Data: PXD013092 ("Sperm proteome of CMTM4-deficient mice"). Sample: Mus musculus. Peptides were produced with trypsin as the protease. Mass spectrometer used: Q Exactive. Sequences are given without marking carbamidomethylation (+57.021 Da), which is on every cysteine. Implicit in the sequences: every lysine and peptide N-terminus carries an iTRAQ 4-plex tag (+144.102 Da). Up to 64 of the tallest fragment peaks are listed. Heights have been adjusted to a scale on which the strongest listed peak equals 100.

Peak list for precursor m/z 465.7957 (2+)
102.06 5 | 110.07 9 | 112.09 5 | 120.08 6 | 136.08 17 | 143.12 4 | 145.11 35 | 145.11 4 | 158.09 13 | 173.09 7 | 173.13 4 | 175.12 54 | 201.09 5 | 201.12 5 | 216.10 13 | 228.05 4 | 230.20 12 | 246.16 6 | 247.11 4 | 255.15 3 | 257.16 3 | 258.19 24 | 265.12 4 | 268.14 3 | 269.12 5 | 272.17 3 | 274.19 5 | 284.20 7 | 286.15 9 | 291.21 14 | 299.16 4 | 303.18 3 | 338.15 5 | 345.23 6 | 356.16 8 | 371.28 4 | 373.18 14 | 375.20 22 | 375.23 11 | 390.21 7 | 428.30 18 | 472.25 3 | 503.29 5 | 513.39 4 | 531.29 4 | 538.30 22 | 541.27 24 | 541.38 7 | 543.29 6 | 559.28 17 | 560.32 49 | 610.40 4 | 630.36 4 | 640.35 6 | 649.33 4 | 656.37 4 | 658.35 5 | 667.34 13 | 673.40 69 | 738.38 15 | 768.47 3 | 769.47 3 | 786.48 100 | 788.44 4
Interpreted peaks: imm. R-NH3 (112.09); whole tag (145.11); y1-NH3 (158.09); y1 (175.12); a1 (230.20); b1 (258.19); internal-IGI (284.20); y2-NH3 (286.15); y2 (303.18); b2 (371.28); y3-NH3 (373.18); y3 (390.21); b3 (428.30); y4 (503.29); a4 (513.39); b4 (541.38); y5-NH3 (543.29); y5 (560.32); b5-H2O (610.40); y6-NH3 (656.37); y6 (673.40)
Sequences that fit:
1) LIGISQR (50%)
2) LLGLSQR (50%)
Measured neutral mass: 929.577 Da